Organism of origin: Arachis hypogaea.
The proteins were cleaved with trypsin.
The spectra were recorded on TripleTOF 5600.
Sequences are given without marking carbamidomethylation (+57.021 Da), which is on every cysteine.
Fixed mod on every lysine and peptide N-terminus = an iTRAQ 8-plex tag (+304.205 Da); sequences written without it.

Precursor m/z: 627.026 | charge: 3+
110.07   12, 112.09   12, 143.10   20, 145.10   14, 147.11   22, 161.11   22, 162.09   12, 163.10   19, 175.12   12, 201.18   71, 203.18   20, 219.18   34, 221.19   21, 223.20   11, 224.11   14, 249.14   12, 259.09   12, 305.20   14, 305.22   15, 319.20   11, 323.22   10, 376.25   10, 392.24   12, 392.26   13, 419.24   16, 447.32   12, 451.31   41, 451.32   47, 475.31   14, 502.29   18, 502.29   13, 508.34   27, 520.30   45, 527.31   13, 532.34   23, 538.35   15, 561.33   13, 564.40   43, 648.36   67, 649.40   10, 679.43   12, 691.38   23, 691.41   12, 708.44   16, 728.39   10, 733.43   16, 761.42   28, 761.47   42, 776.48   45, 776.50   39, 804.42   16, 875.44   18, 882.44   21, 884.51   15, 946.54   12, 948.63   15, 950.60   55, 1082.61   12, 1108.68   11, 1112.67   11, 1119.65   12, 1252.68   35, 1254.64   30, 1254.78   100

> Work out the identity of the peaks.
648.36 b(3) | 451.32 y(1) | 520.30 b(2) | 776.48 y(4) | 564.40 y(2) | 502.29 b(2)-H2O | 392.24 b(1) | 679.43 y(3) | 946.54 y(6)-H2O

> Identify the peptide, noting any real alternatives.
SQQLPGSTPDIK
Est. probability: 99%
Other possibilities: none